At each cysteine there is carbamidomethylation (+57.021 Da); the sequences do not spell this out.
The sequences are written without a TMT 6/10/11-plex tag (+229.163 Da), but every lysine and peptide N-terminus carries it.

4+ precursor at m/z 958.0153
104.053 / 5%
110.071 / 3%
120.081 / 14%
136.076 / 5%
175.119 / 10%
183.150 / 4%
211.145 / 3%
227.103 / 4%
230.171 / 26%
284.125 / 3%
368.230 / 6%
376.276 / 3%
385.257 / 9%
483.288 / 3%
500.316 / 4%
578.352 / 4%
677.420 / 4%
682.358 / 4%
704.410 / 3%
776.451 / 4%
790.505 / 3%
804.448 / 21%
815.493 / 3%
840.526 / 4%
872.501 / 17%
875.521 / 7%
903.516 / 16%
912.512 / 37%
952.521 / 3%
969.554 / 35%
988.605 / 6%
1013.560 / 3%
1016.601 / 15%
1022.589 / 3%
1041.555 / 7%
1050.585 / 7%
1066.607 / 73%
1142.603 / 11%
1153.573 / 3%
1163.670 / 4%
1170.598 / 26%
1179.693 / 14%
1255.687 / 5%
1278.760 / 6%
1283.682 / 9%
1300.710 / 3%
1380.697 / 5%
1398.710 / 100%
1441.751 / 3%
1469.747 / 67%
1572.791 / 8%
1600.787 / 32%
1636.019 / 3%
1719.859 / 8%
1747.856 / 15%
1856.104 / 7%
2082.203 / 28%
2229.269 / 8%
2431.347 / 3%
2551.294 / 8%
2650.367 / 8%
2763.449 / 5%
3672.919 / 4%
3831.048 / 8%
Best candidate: NRPLSDEELDAMFPEGYKVLPPPAGYVPIR
Conf.: 99%
Next best: none close
Modified residues: only the fixed ones
Formula: C170[13C]8H276N40[15N]2O49S
Theoretical neutral mass: 3828.0326 Da
Explained intensity: 90%
From protein: Splicing factor 3B subunit 1 (SF3B1, O75533)
Protein positions: 396-425
Order taken from the database: N1-R2, P3-D6, P14-E15, G16-Y17, P23-A24, G25-V27, P28-I29
Assigned peaks:
175.119  y1 +R
385.257  y3 +PI
704.410  y6 +GYV
872.501  y8 +PA
969.554  y9 +P
1066.607  y10 +P
1179.693  y11 +L
1278.760  y12 +V
1636.019  y13 +K
1856.104  y15 +GY
2082.203  y17 +PE
2229.269  y18 +F
2431.347  y20 +AM
500.316  b2 +NR
912.512  b6
1041.555  b7 +E
1170.598  b8 +E
1283.682  b9 +L
1398.710  b10 +D
1469.747  b11 +A
1600.787  b12 +M
1747.856  b13 +F
2551.294  b18
2650.367  b19 +V
2763.449  b20 +L
368.230  y3-NH3
952.521  y9-NH3
483.288  b2-NH3
1153.573  b8-NH3
1380.697  b10-H2O
1013.560  a7
1142.603  a8
1255.687  a9
1441.751  a11
1572.791  a12
1719.859  a13
183.150  int(PL-CO)
211.145  int(PL)
227.103  int(PE)
284.125  int(PEG)
578.352  int(GYK)
677.420  int(GYKV)
804.448  int(PEGYK)
903.516  int(PEGYKV)
104.053  M immonium
120.081  F immonium
136.076  Y immonium
230.171  cleaved tag

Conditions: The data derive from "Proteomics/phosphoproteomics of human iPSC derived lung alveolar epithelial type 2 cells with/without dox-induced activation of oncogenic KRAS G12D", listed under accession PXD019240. Origin (species): Homo sapiens. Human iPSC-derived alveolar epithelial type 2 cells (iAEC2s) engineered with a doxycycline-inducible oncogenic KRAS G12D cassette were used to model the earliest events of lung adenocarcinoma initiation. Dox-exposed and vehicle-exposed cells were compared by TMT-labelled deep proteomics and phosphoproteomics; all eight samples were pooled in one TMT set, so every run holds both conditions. Conditions of this sample: strain: iPSC line with NKX2-1 GFP and SFTPC tdTomato reporters; material: iPSC-derived alveolar epithelial type 2 cells; genotype: doxycycline-inducible KRAS G12D in AAVS1; extract: whole proteome; tmt mix: doxycycline vs vehicle. Protease: trypsin. Instrument | Q Exactive HF-X. Peaks come from MaxQuant's processed lists, in which most multiply charged fragments are given as 1+.